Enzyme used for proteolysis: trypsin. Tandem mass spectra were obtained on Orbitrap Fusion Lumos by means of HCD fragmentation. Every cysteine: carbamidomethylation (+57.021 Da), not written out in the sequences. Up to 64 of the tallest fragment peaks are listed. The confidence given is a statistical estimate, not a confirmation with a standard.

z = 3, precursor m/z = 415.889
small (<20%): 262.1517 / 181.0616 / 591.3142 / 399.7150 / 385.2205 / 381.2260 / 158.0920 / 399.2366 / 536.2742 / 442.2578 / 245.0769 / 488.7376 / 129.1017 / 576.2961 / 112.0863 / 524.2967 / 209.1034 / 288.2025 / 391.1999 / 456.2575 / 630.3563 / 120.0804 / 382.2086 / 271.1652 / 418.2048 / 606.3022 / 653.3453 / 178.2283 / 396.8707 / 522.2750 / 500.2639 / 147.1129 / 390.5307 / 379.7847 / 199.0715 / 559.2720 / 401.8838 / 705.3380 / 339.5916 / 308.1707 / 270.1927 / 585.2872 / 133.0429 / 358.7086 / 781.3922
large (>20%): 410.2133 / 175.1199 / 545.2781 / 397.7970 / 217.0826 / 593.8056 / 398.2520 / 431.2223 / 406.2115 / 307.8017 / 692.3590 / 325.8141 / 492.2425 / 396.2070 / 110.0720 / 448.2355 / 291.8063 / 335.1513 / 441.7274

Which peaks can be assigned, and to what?
immonium R-NH3: 112.09
immonium C(cam): 133.04
y1-NH3: 158.09
y1: 175.12
b2: 270.19
b4 2+: 271.17
y2: 335.15
b3: 385.22
b6-NH3 2+: 391.20
b6 2+: 399.72
prec-NH3 3+: 410.21
y6 2+: 431.22
y3: 448.24
b7 2+: 456.26
y7 2+: 488.74
b4-NH3: 524.30
b8 2+: 536.27
y8 2+: 545.28
y4-NH3: 559.27
y4: 576.30
b5-NH3: 653.35
y5: 705.34
b6-NH3: 781.39

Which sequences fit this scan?
1. RLDREQLCR, confident

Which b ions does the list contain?
b2, b3, b4, b6, b7 and b8.

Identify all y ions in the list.
y1, y2, y3, y4, y5, y6, y7 and y8.

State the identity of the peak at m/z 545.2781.
That peak, m/z 545.2781, is y8 2+: the last 8 residues (LDREQLCR), charge 2+.

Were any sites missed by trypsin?
No cut occurred after R1 and R4, so the count is 2.